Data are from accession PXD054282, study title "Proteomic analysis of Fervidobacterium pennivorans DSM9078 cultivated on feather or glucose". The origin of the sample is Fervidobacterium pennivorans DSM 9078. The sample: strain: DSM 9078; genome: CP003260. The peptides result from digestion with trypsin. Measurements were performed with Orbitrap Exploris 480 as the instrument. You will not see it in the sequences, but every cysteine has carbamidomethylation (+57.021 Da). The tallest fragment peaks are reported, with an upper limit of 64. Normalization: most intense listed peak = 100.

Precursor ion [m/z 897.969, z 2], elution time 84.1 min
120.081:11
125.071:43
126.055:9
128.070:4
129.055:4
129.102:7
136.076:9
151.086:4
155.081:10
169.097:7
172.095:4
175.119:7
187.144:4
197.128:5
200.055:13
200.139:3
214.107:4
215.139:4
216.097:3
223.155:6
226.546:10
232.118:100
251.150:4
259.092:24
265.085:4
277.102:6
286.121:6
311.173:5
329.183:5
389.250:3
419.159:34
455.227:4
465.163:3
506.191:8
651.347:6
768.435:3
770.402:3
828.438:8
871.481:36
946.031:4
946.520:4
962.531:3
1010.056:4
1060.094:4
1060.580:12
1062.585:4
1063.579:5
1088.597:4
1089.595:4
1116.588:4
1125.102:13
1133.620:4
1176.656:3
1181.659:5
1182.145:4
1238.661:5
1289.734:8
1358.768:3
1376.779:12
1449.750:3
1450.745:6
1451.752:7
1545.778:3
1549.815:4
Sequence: GPDGKPVPTLTLLSPGMD - 98%
Modified residues: none | Molecular formula: C79H131N19O26S | Calculated monoisotopic mass: 1793.9233 Da | Explained intensity: 16% | From protein: ABC-type dipeptide transport system, periplasmic component (Ferpe_1462, H9UDD8) | Position in protein: 430-447 | Observed mass: 1793.923 Da | Specificity: one end was not made by the enzyme | Order not fixed by the main ion series: G1-P2, D3-K5, P6-V7, P8-L10, P15-G16, M17-D18
Ions assigned:
- 419.159: y4
- 1376.779: b14
- 155.081: b2
- 506.191: y5
- 651.347: b7
- 1063.579: b11
- 265.085: y2
- 455.227: b5
- 962.531: b10
- 1176.656: b12
- 1358.768: b14-H2O